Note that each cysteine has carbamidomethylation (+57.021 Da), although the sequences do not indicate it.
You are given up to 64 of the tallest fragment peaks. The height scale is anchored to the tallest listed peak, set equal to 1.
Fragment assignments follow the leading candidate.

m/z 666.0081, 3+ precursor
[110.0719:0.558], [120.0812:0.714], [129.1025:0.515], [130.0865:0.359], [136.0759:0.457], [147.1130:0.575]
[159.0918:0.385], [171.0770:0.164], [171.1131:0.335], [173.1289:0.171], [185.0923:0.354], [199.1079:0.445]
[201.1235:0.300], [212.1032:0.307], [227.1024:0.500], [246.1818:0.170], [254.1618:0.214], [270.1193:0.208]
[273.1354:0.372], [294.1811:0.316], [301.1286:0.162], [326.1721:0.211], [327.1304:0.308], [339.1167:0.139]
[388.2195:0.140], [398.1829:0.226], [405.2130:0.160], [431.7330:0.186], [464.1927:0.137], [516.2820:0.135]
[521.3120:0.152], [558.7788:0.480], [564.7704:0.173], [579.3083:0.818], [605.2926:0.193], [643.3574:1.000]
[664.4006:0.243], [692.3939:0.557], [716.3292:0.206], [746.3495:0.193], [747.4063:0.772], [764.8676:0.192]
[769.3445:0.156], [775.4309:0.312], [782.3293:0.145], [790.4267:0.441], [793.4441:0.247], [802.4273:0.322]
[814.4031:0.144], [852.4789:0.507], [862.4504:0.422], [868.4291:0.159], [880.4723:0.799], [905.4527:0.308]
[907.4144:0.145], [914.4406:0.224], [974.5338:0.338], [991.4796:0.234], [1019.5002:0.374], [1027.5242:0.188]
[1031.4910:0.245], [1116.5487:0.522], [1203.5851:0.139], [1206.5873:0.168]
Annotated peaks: y1 +K = 147.1130 | y2 +V = 246.1818 | y5 +PNW = 643.3574 | y6 +F = 790.4267 | y7 +D = 905.4527 | y8 +N = 1019.5002 | y9 +P = 1116.5487 | y9^2+ = 558.7788 | y10 +S = 1203.5851 | b2 +RP = 254.1618 | b5 +PPM = 579.3083 | b6 +L = 692.3939 | b7 +T = 793.4441 | b8 +S = 880.4723 | b11 +PND = 1206.5873 | y1-H2O = 129.1025 | y1-NH3 = 130.0865 | y14-H2O^2+ = 814.4031 | b7-H2O = 775.4309 | b7-H2O^2+ = 388.2195 | b8-H2O^2+ = 431.7330 | a6 = 664.4006 | a8 = 852.4789 | internal SP = 185.0923 | internal PN = 212.1032 | internal NW-CO = 273.1354 | internal NW = 301.1286 | internal PND = 327.1304 | internal PNW = 398.1829 | Imm-F = 120.0812 | Imm-W = 159.0918
Best match: RPPPMLTSPNDFPNWVK (high)
PTMs: none | Theoretical neutral mass: 1995.0037 Da | Precursor error: -0.6 ppm | Share of listed intensity explained: 58% | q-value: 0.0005 | Termini: one end was not made by the enzyme

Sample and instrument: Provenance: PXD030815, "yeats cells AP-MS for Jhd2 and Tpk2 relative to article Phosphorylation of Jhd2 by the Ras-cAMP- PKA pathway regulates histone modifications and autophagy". The sample derives from Saccharomyces cerevisiae. Experimental condition: material: affinity-purified protein complexes from cell lysate; medium: YPD rich medium; time: grown to OD600 1.0; extract: anti-FLAG or IgG bead affinity purification, on-bead trypsin digest. Proteolytic enzyme: trypsin. How were the spectra acquired? On Q Exactive HF, using HCD.